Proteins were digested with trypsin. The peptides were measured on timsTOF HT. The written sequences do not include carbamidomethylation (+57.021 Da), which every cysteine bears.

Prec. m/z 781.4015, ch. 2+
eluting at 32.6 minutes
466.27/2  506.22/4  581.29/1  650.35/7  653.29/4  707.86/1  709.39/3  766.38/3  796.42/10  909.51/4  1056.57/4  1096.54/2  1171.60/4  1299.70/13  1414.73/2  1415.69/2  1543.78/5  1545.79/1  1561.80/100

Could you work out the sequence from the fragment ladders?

The neutral mass of the precursor (m/z 781.4015, 2+) is 1560.788 Da.

Start at 19.018 (water plus a proton) and follow the y series from the C-terminus:
y ion 466.27: +447.25 = a gap, not read here
y ion 581.29: +115.02 = D
y ion 709.39: +128.10 = K
y ion 796.42: +87.03 = S
y ion 909.51: +113.09 = L/I
y ion 1056.57: +147.06 = F
y ion 1171.60: +115.03 = D
y ion 1299.70: +128.10 = K
y ion 1414.73: +115.03 = D
Spacing between the final y ion and MH+: 147.07 = F

The b-ion series, read from the N-terminus, with a start of 1.007 (one proton):
b ion 506.22: +505.21 = a gap, not read here
b ion 653.29: +147.07 = F
b ion 766.38: +113.09 = L/I
b ion 1096.54: +330.16 = a gap, not read here
b ion 1415.69: +319.15 = a gap consistent with R + Y
MH+ minus water minus the last b ion: 128.10 = K

Partial sequence: FDKDFLSKD(319.15 Da)K. Read L as L or I.

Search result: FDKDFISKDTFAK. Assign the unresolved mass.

319.15 = TFA (calculated 319.153)
Calculated mass 1560.782 Da; observed 1560.788 Da.

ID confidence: almost certain, 99%
Fragment assignments: [(466.27, "y4+"), (506.22, "b4+"), (581.29, "y5+"), (650.35, "y11++"), (653.29, "b5+"), (707.86, "y12++"), (709.39, "y6+"), (766.38, "b6+"), (796.42, "y7+"), (909.51, "y8+"), (1056.57, "y9+"), (1096.54, "b9+"), (1171.60, "y10+"), (1299.70, "y11+"), (1414.73, "y12+"), (1415.69, "b12+"), (1561.80, "p+")]